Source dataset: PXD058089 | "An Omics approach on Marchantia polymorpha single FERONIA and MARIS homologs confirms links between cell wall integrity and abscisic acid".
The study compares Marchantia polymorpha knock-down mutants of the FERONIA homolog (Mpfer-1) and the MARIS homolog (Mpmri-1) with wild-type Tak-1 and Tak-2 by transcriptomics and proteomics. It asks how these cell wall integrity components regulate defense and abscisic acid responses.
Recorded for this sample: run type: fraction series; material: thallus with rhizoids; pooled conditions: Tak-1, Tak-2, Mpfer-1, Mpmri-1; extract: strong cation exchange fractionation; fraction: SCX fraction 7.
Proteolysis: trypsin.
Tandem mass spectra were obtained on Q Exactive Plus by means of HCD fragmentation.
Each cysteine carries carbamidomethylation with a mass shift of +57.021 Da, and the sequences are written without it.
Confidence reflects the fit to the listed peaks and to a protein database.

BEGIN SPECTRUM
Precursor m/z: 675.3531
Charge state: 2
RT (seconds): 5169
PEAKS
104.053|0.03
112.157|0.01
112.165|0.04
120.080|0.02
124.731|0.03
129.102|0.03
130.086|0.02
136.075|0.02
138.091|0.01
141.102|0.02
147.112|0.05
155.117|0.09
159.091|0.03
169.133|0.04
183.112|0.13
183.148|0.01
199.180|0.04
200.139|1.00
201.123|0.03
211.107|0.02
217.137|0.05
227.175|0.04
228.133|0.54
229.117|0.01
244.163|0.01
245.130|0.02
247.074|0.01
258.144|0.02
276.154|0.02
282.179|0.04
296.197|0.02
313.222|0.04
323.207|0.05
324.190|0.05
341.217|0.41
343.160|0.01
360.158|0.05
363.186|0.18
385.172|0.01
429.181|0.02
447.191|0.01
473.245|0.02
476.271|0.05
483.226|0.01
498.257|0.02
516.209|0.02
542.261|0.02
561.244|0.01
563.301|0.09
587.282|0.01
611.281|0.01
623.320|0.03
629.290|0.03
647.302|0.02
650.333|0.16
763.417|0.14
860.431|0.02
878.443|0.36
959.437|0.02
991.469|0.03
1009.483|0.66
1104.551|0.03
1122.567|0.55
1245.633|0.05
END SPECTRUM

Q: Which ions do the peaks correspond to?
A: 104.053 [imm(M)]; 129.102 [y(1)-H2O]; 130.086 [y(1)-NH3]; 147.112 [y(1)]; 183.112 [internal LS-H2O]; 199.180 [internal LL-CO]; 200.139 [a(2)]; 201.123 [internal LS]; 211.107 [b(2)-NH3]; 217.137 [internal LM-CO]; 227.175 [internal LL]; 228.133 [b(2)]; 229.117 [internal DL]; 245.130 [internal LM]; 247.074 [internal MD]; 258.144 [y(2)-H2O]; 276.154 [y(2)]; 313.222 [a(3)]; 323.207 [b(3)-H2O]; 324.190 [b(3)-NH3]; 341.217 [b(3)]; 360.158 [internal LMD]; 363.186 [y(3)]; 447.191 [internal MDLS]; 473.245 [internal LLMD]; 476.271 [y(4)]; 563.301 [y(5)]; 587.282 [b(5)]; 650.333 [y(6)]; 763.417 [y(7)]; 860.431 [y(8)-H2O]; 878.443 [y(8)]; 991.469 [y(9)-H2O]; 1009.483 [y(9)]; 1104.551 [y(10)-H2O]; 1122.567 [y(10)]

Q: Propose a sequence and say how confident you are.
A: NLLMDLSSISEK
Est. probability: 99%

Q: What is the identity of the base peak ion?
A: The peak at m/z 200.139 is the ion a(2), which here means the first 2 residues (NL), charge 1+, minus CO.

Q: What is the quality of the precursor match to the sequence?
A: The m/z calculates to 675.3527, so the error is +0.6 ppm.

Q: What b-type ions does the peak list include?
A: b2, b3 and b5.

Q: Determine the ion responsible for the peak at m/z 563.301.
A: It is y(5) at m/z 563.301: the last 5 residues (SISEK), charge 1+.